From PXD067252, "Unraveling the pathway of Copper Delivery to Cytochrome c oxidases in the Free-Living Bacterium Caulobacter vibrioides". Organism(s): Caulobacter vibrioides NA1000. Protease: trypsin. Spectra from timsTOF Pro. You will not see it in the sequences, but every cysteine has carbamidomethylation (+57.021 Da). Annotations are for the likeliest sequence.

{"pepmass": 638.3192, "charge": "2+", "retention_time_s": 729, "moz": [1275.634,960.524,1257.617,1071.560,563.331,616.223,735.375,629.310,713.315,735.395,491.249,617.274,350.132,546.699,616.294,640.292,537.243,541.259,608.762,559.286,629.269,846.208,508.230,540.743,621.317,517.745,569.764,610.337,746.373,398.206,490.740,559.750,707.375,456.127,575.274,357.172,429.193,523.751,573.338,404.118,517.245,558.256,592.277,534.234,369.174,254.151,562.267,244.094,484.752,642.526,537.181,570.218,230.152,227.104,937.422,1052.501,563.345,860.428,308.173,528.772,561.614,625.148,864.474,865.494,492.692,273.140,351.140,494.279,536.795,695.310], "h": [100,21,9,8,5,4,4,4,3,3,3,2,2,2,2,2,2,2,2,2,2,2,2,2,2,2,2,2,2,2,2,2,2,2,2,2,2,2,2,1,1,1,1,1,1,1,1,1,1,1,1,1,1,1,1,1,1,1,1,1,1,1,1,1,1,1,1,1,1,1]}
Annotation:
b_5: 541.26
y_4: 563.33
precursor-H2O++: 629.31
b_7-H2O: 695.31
b_7: 713.32
y_6: 735.38
y_8: 960.52
y_9-H2O: 1071.56
precursor: 1275.63
Candidate: GEEPKGDYKPR, probable, 90%
PTMs: none
Share of listed intensity explained: 59%
Bonds covered: 3 of 10
Protein: DEAD-box RNA helicase-like protein (CCNA_01546, A0A0H3C896)
Protein's organism: Caulobacter vibrioides
Neutral mass: 1274.624 Da
Stretches of unproven order: G1-E3, P4-K5, G6-D7, Y8-R11